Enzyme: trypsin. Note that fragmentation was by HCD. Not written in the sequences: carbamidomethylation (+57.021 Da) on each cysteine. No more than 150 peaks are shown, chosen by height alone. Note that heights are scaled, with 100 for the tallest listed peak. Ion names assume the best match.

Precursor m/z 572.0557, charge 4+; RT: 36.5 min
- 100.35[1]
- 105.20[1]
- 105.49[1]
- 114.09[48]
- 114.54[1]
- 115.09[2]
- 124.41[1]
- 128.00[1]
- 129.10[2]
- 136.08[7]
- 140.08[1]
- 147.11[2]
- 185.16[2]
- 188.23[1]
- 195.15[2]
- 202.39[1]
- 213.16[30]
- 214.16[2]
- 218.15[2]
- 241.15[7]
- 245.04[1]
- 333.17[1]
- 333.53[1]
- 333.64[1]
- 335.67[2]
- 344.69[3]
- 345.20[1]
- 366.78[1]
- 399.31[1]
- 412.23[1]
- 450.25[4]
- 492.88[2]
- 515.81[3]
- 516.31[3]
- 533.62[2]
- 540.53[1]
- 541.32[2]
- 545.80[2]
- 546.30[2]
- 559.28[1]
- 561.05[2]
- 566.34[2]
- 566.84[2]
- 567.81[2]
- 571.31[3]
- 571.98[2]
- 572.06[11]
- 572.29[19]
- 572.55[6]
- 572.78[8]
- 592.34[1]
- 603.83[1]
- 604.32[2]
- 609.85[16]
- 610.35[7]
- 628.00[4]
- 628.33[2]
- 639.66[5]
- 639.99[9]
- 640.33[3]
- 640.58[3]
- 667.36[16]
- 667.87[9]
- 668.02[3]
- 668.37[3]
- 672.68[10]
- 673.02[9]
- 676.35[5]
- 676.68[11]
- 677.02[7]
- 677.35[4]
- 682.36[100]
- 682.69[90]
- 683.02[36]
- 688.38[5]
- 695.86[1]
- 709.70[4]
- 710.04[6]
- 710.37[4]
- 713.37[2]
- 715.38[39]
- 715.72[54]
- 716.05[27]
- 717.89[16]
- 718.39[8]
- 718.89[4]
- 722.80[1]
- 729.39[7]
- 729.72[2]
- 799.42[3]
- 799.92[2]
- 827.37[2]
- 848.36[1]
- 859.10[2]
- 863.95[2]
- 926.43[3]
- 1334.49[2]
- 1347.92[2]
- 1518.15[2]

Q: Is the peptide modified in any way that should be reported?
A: Yes. Mods: acetylation on the N-terminus.

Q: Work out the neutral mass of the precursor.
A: With 1.00728 as the proton mass, (m/z − 1.00728) × 4 = 2284.194 Da.

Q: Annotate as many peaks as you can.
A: 147.11 y1 +K; 515.81 y8^2; 566.34 y9^2 +T; 609.85 y10^2 +S; 667.36 y11^2 +D; 717.89 y12^2 +T; 799.42 y13^2 +Y; 628.00 y15^3 +RQ; 682.36 y16^3 +Y; 715.38 y17^3 +V; 241.15 b2 +[Acetyl]-VV; 688.38 b5 +YRQ; 344.69 b5^2; 129.10 y1-18; 114.09 a1; 213.16 a2; 567.81 prec-17^4; 572.06 prec^4; 136.08 imm(Y); 115.09 a1 iso1; 214.16 a2 iso1; 516.31 y8^2 iso1; 566.84 y9^2 iso1; 610.35 y10^2 iso1; 628.33 y15^3 iso1; 667.87 y11^2 iso1; 668.37 y11^2 iso2; 682.69 y16^3 iso1; 683.02 y16^3 iso2; 715.72 y17^3 iso1; 716.05 y17^3 iso2; 718.39 y12^2 iso1; 718.89 y12^2 iso2; 799.92 y13^2 iso1

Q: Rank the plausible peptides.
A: [Acetyl]-VVYRQYTDSTFRVPVERK (prob. 0.99)

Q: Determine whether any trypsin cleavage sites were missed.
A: 3, C-terminal to R4, R12 and R17.

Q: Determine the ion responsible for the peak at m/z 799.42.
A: The signal at m/z 799.42 corresponds to y13^2, namely the last 13 residues (YTDSTFRVPVERK), charge 2+.

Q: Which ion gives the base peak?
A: The ion y16^3 accounts for m/z 682.36: the last 16 residues (YRQYTDSTFRVPVERK), charge 3+.